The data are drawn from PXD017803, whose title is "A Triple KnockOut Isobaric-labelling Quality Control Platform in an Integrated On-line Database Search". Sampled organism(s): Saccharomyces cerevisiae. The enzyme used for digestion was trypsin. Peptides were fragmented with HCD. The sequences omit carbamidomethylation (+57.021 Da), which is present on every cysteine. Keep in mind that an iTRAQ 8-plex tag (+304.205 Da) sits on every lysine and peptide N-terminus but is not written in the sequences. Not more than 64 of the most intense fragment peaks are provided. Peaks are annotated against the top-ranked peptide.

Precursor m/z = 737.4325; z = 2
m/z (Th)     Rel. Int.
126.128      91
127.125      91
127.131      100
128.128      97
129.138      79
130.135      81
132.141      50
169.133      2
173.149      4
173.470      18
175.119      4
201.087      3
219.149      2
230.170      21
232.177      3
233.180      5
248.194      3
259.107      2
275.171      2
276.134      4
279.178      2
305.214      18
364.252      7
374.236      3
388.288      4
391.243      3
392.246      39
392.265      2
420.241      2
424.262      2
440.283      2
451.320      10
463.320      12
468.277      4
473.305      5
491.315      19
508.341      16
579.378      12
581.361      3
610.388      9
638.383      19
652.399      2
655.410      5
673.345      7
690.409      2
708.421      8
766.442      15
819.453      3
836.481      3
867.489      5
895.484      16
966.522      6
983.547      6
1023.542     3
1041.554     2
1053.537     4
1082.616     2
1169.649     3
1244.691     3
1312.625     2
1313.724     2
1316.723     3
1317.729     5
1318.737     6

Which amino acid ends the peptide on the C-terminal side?
Lysine, written K.

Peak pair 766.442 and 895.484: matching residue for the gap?
Delta = 129.042; match: glutamate (E) (residue mass 129.043).

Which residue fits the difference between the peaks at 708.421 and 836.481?
The gap equals 128.060 and corresponds to glutamine (Q), which has a residue mass of 128.059.

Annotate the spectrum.
y1 451.320
y2 508.341
y3 579.378
y4 708.421
y5 836.481
y6 983.547
y7 1082.616
b1 392.246
b2 491.315
b3 638.383
b4 766.442
b5 895.484
b6 966.522
b7 1023.542
y4-H2O 690.409
y5-NH3 819.453
b2-H2O 473.305
a1 364.252
a2 463.320
a3 610.388
a5 867.489
tag ion 305.214

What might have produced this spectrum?
1. SVFQEAGK, probability 99%

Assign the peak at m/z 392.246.
Peak at m/z 392.246, assigned b1: the first residue (S), charge 1+.

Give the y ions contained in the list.
y1, y2, y3, y4, y5, y6 and y7.